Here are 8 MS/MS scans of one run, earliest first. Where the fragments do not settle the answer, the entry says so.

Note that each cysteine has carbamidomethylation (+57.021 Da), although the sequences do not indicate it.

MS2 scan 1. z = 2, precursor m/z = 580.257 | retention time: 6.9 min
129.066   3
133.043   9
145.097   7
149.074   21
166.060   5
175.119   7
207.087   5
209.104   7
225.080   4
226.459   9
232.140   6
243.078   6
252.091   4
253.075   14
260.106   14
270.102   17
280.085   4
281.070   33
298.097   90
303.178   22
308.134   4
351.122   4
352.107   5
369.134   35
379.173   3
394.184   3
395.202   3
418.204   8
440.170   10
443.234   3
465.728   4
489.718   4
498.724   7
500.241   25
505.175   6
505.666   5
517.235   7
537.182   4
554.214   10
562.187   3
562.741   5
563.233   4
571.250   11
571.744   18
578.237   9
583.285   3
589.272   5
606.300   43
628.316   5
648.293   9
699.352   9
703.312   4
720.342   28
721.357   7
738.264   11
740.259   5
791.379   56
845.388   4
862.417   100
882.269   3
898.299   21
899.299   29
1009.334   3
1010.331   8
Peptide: CHAANPNGRY [99%]
Elemental formula: C47H70N18O15S | Calculated monoisotopic mass: 1158.4989 Da | Share of listed intensity explained: 59% | Neutral mass: 1158.499 Da
Interpreted peaks: 862.417 y8, 298.097 b2, 791.379 y7, 606.300 y5, 369.134 b3, 720.342 y6, 500.241 y9²⁺, 571.744 precursor-NH3²⁺, 270.102 a2, 571.250 precursor-H2O²⁺, 554.214 b5, 440.170 b4, 133.043 a1, 209.104 internal HA, 589.272 y5-NH3, 537.182 b5-NH3, 703.312 y6-NH3, 280.085 b2-H2O, 489.718 b9²⁺, 845.388 y8-NH3, 351.122 b3-H2O, 394.184 internal HAAN, 395.202 y3

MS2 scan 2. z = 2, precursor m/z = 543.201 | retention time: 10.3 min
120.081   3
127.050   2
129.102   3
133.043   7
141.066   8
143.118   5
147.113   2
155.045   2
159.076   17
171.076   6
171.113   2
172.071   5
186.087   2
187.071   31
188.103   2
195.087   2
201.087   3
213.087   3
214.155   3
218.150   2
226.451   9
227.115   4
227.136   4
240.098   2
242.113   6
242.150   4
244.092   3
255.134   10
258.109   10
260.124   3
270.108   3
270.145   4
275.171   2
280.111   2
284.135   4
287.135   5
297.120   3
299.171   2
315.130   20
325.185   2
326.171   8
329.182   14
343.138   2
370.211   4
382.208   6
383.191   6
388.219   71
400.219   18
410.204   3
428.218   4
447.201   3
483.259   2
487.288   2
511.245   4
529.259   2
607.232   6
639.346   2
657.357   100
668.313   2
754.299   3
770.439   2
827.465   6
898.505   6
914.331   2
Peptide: GNCFCYGHA [90%]
Elemental formula: C45H60N14O14S2 | Calculated monoisotopic mass: 1084.3855 Da | Share of listed intensity explained: 8% | Neutral mass: 1084.387 Da
Interpreted peaks: 133.043 C(cam) immonium, 607.232 y5, 172.071 b2, 227.115 y2, 284.135 y3, 447.201 y4, 754.299 y6, 120.081 F immonium, 155.045 b2-NH3, 914.331 y7

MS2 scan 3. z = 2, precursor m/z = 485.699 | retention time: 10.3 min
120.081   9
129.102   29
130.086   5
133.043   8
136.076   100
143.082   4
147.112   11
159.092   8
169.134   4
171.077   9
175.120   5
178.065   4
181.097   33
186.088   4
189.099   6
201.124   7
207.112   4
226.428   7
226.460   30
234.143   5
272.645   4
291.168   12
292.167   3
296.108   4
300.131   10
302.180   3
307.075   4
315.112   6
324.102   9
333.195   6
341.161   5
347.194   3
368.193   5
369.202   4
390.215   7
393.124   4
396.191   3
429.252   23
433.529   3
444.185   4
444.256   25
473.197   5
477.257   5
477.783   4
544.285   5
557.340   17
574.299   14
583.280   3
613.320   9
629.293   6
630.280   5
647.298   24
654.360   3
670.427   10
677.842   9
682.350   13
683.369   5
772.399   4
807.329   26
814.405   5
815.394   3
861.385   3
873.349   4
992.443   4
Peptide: YCCPGWK [98%]
Elemental formula: C43H59N11O11S2 | Calculated monoisotopic mass: 969.3837 Da | Share of listed intensity explained: 40% | Neutral mass: 969.383 Da
Interpreted peaks: 136.076 Y immonium, 129.102 y1-H2O, 807.329 y6, 647.298 y5, 147.112 y1, 324.102 b2, 133.043 C(cam) immonium, 159.092 W immonium, 390.215 y3, 315.112 internal CPG, 333.195 y2, 341.161 internal PGW, 130.086 y1-NH3, 296.108 a2

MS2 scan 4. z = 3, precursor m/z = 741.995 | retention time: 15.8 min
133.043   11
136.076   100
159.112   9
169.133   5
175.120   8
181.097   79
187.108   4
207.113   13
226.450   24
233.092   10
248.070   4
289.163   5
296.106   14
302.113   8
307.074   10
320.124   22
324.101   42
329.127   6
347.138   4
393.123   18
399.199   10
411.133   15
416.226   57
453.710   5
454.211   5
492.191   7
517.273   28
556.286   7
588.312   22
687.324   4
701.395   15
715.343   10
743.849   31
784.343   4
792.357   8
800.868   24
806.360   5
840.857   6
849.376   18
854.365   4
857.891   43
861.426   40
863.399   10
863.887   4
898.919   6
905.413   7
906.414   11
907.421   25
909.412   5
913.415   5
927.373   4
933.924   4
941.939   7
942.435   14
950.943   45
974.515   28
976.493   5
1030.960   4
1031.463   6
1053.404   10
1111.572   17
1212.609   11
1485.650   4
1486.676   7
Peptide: YCSVNNGGCTHLCLATPGSR [99%]
Elemental formula: C89H142N30O31S3 | Calculated monoisotopic mass: 2222.9619 Da | Share of listed intensity explained: 73% | Neutral mass: 2222.963 Da
Interpreted peaks: 136.076 Y immonium, 416.226 y4, 950.943 y18²⁺, 857.891 y16²⁺, 324.101 b2, 861.426 y8, 743.849 y14²⁺, 974.515 y9, 517.273 y5, 907.421 y17²⁺, 800.868 y15²⁺, 588.312 y6, 849.376 y16-NH3²⁺, 393.123 b3-H2O, 1111.572 y10, 411.133 b3, 701.395 y7, 296.106 a2, 942.435 y18-NH3²⁺, 1212.609 y11, 133.043 C(cam) immonium, 715.343 y13²⁺, 399.199 y4-NH3, 159.112 internal SV-CO, 792.357 y15-NH3²⁺, 175.120 y1, 941.939 y18-H2O²⁺, 556.286 y10²⁺, 492.191 b4-H2O, 1486.676 y14, 329.127 internal CSV-H2O, 898.919 y17-NH3²⁺, 1031.463 y19²⁺ isotope, 187.108 internal SV, 248.070 internal CS, 1030.960 y19²⁺, 854.365 b15²⁺, 347.138 internal CSV

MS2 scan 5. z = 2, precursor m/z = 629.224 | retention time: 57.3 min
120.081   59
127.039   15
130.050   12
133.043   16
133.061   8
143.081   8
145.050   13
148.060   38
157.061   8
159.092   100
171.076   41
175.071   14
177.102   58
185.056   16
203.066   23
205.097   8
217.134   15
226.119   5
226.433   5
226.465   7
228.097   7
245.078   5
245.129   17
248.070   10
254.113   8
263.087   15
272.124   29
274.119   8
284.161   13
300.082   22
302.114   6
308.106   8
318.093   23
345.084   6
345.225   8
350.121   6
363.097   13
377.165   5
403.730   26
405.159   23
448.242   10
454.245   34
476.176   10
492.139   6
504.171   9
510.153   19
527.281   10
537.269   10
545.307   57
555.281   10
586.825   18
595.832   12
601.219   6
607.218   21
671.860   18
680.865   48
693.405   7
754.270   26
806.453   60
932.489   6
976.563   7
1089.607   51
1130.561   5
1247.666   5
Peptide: DSDWPFCSDE [99%]
Elemental formula: C53H68N12O22S | Calculated monoisotopic mass: 1256.4292 Da | Share of listed intensity explained: 41% | Neutral mass: 1256.433 Da
Interpreted peaks: 159.092 W immonium, 120.081 F immonium, 148.060 y1, 754.270 y6, 203.066 b2, 405.159 internal PFC, 318.093 b3, 300.082 b3-H2O, 607.218 internal PFCSD, 510.153 y4, 133.043 C(cam) immonium, 185.056 b2-H2O, 263.087 y2, 175.071 a2, 363.097 internal CSD, 130.050 y1-H2O, 476.176 a4, 504.171 b4, 350.121 y3, 601.219 b5, 492.139 y4-H2O, 345.084 internal CSD-H2O, 245.078 y2-H2O

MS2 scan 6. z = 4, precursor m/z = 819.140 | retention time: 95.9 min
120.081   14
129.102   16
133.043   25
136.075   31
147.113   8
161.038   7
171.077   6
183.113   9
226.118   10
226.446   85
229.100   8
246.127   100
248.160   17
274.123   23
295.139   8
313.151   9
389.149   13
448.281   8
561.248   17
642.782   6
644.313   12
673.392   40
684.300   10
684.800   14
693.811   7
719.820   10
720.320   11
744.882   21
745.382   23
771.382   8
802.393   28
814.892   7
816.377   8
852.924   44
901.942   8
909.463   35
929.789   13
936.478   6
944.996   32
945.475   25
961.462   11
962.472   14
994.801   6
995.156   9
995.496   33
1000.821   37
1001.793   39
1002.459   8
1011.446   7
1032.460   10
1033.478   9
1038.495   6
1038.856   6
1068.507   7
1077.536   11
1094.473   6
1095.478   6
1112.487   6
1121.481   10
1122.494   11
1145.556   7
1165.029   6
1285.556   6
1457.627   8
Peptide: CIDVRPGYCYTALTN(+0.98)GRCSNQLPQSITK [90%]; alternatively CIDVRPGYCYTALTNGRCSN(+0.98)QLPQSITK [5%]
Elemental formula: C137H221N41O46S3 | Calculated monoisotopic mass: 3272.5377 Da | Share of listed intensity explained: 67% | Neutral mass: 3272.531 Da
Interpreted peaks (top candidate): 246.127 a2, 852.924 y15²⁺, 673.392 y6, 1000.821 y26³⁺, 909.463 y16²⁺, 995.496 y18²⁺, 944.996 y17²⁺, 136.075 Y immonium, 802.393 y14²⁺, 133.043 a1, 745.382 y13²⁺ isotope, 274.123 b2, 744.882 y13²⁺, 248.160 y2, 561.248 b9²⁺, 129.102 y1-H2O, 962.472 y25³⁺, 684.800 b11-NH3²⁺, 389.149 b3, 644.313 b5, 720.320 b18³⁺, 961.462 b8, 1122.494 b9 isotope, 719.820 b12-H2O²⁺, 1121.481 b9, 684.300 b11-H2O²⁺, 226.118 internal PQ, 313.151 internal PQS, 295.139 internal PQS-H2O, 448.281 y4, 147.113 y1, 814.892 precursor-NH3⁴⁺, 1068.507 y19-NH3²⁺, 642.782 b10²⁺, 1038.495 y27³⁺, 936.478 y17-NH3²⁺

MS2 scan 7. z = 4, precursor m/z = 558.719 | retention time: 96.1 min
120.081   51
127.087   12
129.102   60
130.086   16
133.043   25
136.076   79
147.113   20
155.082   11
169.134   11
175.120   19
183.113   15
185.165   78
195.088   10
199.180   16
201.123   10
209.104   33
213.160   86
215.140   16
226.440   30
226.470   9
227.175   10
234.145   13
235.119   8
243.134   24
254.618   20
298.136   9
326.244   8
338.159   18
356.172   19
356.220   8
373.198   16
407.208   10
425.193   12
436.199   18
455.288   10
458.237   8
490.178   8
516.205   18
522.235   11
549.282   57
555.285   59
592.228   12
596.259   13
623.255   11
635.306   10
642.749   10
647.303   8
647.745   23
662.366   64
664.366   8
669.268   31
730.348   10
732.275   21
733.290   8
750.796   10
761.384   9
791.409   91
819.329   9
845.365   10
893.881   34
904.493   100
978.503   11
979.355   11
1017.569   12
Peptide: HAFCTDYAT(-18.01)GFCCHCQSK [70%]
Neutral mass: 2230.847 Da
Interpreted peaks: 136.076 Y immonium, 129.102 y1-H2O, 120.081 F immonium, 209.104 b2, 669.268 y11²⁺, 133.043 C(cam) immonium, 732.275 b6, 147.113 y1, 356.172 b3, 516.205 b4, 338.159 b3-H2O, 130.086 y1-NH3, 234.145 y2, 592.228 y9²⁺, 522.235 y4, 979.355 y7, 750.796 y12²⁺, 819.329 y6, 490.178 y7²⁺

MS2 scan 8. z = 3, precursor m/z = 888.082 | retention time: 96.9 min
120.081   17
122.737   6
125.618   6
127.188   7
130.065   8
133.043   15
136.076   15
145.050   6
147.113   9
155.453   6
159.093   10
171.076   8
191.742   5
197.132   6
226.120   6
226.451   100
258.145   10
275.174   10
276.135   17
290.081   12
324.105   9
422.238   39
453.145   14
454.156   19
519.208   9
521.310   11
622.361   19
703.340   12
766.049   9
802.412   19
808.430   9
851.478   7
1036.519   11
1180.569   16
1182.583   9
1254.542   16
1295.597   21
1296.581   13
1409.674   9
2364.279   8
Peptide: AN(+0.98)QQFLVYCEIDGSGNGWTVFQK [70%]; alternatively ANQQ(+0.98)FLVYCEIDGSGNGWTVFQK [15%]; alternatively ANQ(+0.98)QFLVYCEIDGSGNGWTVFQK [10%]
Neutral mass: 2661.224 Da
Interpreted peaks (top candidate): 422.238 y3, 1295.597 y12, 802.412 b7, 622.361 y5, 120.081 F immonium, 276.135 internal QF, 1180.569 y11, 1254.542 b10, 133.043 C(cam) immonium, 136.076 Y immonium, 453.145 internal YCE, 290.081 internal CE, 703.340 b6, 1036.519 y9, 521.310 y4, 159.093 W immonium, 258.145 y2-NH3, 275.174 y2, 147.113 y1, 808.430 y6

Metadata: In terms of species, the sample is from Homo sapiens. Conditions of this sample: material: decellularized placental extracellular matrix. Enzymatic digestion was performed using trypsin. MS instrument: Orbitrap Exploris 480.